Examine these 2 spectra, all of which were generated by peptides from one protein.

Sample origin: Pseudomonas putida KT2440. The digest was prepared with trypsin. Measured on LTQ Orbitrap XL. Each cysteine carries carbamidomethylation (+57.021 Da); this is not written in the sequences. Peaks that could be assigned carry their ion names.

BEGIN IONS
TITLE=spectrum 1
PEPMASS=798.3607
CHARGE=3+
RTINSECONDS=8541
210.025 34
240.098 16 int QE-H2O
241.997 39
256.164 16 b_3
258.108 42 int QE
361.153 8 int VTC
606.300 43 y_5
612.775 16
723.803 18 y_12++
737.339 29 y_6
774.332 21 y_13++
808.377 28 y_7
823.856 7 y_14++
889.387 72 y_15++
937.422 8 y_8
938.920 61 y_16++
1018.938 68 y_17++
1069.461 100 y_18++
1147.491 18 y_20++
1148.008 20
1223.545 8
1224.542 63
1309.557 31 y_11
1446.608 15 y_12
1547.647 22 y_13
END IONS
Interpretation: VGVTCVMVTHDQEEAMTMAQR - very strong

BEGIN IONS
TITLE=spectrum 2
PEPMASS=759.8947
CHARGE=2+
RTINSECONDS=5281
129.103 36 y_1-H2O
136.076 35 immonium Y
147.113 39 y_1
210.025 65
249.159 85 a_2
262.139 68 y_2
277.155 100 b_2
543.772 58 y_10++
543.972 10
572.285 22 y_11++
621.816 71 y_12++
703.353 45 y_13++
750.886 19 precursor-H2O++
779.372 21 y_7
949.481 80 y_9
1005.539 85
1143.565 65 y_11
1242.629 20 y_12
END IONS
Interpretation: IYVGHGITTSVEDK - very strong

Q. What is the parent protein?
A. Spermidine/putrescine import ATP-binding protein PotA (spuF, Q88CK1).

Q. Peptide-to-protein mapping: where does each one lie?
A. VGVTCVMVTHDQEEAMTMAQR (202-222), IYVGHGITTSVEDK (282-295).

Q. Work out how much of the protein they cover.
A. Out of 380 residues, 35; that is 9%.